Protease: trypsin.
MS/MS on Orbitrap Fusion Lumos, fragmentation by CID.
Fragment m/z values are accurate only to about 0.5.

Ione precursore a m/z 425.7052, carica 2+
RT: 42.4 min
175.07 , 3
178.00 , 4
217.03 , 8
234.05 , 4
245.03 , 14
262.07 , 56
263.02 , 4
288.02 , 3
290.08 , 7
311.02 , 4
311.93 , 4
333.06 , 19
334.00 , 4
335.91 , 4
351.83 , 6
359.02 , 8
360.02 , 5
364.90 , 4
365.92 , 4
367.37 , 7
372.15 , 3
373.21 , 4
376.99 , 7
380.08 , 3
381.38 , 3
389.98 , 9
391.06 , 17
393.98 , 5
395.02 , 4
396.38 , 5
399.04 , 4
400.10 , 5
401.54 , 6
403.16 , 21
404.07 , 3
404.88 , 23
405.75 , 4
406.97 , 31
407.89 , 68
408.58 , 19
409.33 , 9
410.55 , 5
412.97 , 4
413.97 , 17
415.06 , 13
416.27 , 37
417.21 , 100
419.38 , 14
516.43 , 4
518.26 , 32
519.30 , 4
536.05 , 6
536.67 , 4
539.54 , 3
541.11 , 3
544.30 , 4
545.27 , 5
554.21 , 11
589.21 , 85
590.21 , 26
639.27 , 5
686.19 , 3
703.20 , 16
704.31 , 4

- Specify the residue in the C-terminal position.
  Arginine, symbol R.

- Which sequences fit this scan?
  FNADLDR [99%]

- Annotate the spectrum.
  175.07 (y1), 290.08 (y2), 403.16 (y3), 518.26 (y4), 589.21 (y5), 703.20 (y6), 262.07 (b2), 333.06 (b3), 245.03 (b2-NH3), 234.05 (a2), 416.27 (precursor-H2O^2), 404.07 (y3 13C), 519.30 (y4 13C), 590.21 (y5 13C), 704.31 (y6 13C)

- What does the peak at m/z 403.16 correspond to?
  m/z 403.16: y3, the last 3 residues (LDR), charge 1+.

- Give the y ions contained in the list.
  y1, y2, y3, y4, y5 and y6.